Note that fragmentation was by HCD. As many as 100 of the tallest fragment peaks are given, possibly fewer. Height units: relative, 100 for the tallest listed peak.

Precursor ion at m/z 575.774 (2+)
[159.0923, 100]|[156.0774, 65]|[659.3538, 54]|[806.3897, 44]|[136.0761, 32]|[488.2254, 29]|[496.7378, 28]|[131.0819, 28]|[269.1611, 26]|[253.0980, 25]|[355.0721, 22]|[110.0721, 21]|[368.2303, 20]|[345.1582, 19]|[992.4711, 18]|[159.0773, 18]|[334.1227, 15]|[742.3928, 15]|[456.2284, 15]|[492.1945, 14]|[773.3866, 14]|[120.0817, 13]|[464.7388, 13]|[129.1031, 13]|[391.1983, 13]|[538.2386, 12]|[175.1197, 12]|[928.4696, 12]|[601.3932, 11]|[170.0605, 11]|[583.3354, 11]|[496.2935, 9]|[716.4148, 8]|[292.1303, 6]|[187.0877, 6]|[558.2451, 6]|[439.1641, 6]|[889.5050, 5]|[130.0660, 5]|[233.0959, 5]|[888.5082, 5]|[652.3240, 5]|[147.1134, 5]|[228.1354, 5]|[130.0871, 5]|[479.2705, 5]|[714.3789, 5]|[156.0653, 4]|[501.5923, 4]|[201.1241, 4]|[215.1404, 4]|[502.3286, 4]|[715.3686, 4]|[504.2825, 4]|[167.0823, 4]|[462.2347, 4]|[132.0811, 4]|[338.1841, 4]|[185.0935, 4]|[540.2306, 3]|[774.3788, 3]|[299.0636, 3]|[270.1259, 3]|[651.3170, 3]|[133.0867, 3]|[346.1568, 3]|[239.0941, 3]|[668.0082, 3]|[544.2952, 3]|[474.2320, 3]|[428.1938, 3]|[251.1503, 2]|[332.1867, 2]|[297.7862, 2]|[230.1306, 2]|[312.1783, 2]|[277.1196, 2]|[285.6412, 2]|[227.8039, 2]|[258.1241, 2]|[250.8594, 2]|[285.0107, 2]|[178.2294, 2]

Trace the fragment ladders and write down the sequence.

Precursor at m/z 575.774 and 2+, hence neutral mass 1149.533 Da.

The y ions, taken from the C-terminus, build up from water plus a proton (19.018):
y1 156.0774: +137.0596 = H
y2 269.1611: +113.0837 = L/I
y3 368.2303: +99.0692 = V
y4 496.2935: +128.0632 = Q
y5 659.3538: +163.0603 = Y
y6 806.3897: +147.0359 = M(+15.99)
y7 992.4711: +186.0814 = W
Spacing between the final y ion and MH+: 158.07 = a gap (could be A + S, or G + T, in either order)

The b ions, taken from the N-terminus, build up from a proton (1.007):
b2 159.0773: +158.0700 = a gap (could be A + S, or G + T, in either order)
b3 345.1582: +186.0809 = W
b4 492.1945: +147.0363 = M(+15.99)

Together the steps give <gap 158.0700>WM[Oxidation]YQVLH, with each open stretch written as its mass. L is written for L/I.

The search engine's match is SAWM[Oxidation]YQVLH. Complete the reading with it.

- SA: calculated 158.069, observed 158.0700
Its calculated mass is 1149.528 Da, and the precursor gives 1149.533.

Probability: 99%
Peak assignments:
110.07 Imm-H
131.08 a2
136.08 Imm-Y
156.08 y1
159.08 b2
159.09 Imm-W
228.14 int QV
230.13 int AW-CO
251.15 y2-H2O
258.12 int AW
269.16 y2
292.13 int YQ
334.12 int WM[Oxidation]
345.16 b3
368.23 y3
391.20 int YQV
428.19 b4-CH4SO
439.16 int M[Oxidation]YQ
464.74 y7-CH4SO²⁺
488.23 y7-NH3²⁺
492.19 b4
496.29 y4
496.74 y7²⁺
504.28 int YQVL
538.24 int M[Oxidation]YQV
659.35 y5
742.39 y6-CH4SO
806.39 y6
928.47 y7-CH4SO
992.47 y7